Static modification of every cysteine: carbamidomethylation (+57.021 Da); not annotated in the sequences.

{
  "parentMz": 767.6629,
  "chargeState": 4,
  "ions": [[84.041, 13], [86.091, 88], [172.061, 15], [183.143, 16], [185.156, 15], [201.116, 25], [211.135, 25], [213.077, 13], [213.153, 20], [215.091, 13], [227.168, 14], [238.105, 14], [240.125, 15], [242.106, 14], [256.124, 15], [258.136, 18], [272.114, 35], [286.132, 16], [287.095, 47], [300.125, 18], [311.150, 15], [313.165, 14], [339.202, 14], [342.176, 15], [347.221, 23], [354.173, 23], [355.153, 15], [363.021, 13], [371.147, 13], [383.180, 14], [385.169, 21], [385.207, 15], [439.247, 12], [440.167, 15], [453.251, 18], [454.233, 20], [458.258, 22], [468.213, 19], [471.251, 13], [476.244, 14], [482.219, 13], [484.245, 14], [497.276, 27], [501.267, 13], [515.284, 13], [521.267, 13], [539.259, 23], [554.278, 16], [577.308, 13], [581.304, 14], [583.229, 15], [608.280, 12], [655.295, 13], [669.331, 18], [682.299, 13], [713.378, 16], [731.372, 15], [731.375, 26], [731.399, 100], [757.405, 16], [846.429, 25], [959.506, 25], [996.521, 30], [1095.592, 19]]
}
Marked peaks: 731.399 y7; 846.429 y8 +D; 959.506 y9 +I; 515.284 b6; 458.258 y4-H2O; 713.378 y7-H2O; 471.251 y9-H2O 2+; 497.276 b6-H2O; 996.521 b11-H2O; 1095.592 b12-H2O; 342.176 GING internal; 385.169 PSAE internal; 385.207 IVDG internal
Suggested sequence: AATGTIQNGVTVIVDGINGDVIIDPSAETVK (60%)

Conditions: The sample was obtained from Bacillus subtilis. Experimental condition: extract: phosphopeptide enrichment. Digestion was done with trypsin. Mass spectrometer: TripleTOF 5600.